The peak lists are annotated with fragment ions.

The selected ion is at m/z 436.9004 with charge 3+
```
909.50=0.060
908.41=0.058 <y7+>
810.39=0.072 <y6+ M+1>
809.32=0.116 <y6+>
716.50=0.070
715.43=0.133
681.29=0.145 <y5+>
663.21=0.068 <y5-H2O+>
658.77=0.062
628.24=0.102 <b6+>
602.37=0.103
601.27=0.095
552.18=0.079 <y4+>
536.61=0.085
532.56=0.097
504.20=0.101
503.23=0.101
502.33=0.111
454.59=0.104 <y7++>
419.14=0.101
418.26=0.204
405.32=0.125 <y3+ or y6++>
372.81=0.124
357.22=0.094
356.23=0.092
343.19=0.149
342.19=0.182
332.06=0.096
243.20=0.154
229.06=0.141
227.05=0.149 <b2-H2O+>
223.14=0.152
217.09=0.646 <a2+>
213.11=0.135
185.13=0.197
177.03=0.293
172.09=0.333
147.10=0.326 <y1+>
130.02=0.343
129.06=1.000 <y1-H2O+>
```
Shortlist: {"MIGVVKEFEEK": "99%"}
PTMs: none | Theoretical neutral mass: 1307.6795 Da | Precursor error: -0.1 ppm | Bond coverage: 5 of 10 | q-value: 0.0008

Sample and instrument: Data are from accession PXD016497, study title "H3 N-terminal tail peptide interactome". Origin (species): Xenopus laevis. The proteins had been digested by trypsin. Data were collected with HCD fragmentation on Orbitrap Fusion. The fragment scans are low resolution (about ±0.5 m/z).